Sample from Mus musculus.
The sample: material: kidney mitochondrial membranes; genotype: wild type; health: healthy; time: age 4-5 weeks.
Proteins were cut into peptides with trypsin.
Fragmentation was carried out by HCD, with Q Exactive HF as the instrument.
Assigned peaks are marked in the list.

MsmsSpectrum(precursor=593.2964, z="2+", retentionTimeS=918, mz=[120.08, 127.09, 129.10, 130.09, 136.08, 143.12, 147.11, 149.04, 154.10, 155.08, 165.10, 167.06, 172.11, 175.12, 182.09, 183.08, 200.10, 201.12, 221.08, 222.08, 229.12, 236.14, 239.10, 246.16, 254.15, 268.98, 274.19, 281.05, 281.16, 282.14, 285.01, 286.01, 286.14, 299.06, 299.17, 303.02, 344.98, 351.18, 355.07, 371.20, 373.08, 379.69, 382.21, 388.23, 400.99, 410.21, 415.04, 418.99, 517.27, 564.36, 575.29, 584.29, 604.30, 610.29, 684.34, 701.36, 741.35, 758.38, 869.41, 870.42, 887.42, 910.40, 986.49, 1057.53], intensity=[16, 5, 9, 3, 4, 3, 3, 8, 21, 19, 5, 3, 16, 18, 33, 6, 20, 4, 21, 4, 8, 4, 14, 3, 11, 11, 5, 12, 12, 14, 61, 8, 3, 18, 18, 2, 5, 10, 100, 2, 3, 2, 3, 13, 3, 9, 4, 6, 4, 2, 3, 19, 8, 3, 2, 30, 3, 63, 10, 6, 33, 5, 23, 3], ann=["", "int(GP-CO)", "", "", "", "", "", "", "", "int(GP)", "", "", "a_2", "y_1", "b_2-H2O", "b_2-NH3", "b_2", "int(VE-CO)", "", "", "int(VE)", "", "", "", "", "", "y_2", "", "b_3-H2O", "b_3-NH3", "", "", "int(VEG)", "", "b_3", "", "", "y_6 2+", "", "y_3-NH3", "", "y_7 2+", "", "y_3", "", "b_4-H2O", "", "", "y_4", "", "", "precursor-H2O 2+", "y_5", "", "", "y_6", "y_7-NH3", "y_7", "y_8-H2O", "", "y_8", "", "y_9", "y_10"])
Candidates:
  QAVEGPSENVR (confidence 99%)
Chemical formula: C48H80N16O19
Calculated monoisotopic mass: 1184.5786 Da
Precursor error: -0.3 ppm
Intensity explained: 52%
Bond coverage: 10 of 10
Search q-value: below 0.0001
Protein's organism: Mus musculus
Precursor neutral mass: 1184.578 Da
Termini: one end was not made by the enzyme